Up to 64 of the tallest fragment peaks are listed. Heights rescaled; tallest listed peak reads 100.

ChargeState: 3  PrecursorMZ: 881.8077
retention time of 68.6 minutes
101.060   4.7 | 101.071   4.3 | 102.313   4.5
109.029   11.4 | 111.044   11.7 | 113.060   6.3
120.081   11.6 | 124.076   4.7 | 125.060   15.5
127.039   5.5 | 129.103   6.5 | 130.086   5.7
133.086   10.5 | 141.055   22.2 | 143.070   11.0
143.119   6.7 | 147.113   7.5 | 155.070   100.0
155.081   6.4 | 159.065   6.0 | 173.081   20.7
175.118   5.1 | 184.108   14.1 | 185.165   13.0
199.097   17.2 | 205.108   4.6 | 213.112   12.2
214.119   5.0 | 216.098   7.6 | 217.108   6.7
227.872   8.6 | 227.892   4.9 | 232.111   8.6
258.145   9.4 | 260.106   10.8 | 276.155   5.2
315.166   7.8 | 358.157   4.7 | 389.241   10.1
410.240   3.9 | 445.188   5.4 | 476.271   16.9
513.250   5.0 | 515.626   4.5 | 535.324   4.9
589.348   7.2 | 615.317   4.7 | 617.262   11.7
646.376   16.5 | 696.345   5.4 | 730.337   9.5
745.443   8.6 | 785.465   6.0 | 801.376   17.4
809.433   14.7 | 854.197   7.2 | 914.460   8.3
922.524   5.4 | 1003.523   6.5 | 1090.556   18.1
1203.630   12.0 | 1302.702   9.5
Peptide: [+57.0215]-AMLEDIAILTGGVVISEEVGLSLEK
Confidence in the match: moderate
Measured neutral mass: 2642.401 Da
Peaks accounted for: y1 at 147.11; y2 at 276.16; y3 at 389.24; y4 at 476.27; y5 at 589.35; y6 at 646.38; y7 at 745.44; y9 at 1003.52; y10 at 1090.56; y11 at 1203.63; y12 at 1302.70; b2 at 260.11; b5 at 617.26; b6 at 730.34; b7 at 801.38; b8 at 914.46; y1-H2O at 129.10; y1-NH3 at 130.09; y2-H2O at 258.15; a1 at 101.07; a2 at 232.11; int. GGV at 214.12; int. TGG at 216.10; int. TGGV at 315.17; int. LED at 358.16; int. SEEV at 445.19

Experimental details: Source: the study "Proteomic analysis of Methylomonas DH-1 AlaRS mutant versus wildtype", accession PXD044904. Material from Methylomonas sp. was analysed. The sample: strain: DH-1; material: cells; medium: nitrate mineral salts medium with 20% methane. enzyme=trypsin. Peptides were fragmented with HCD and the spectra were recorded on Q Exactive Plus.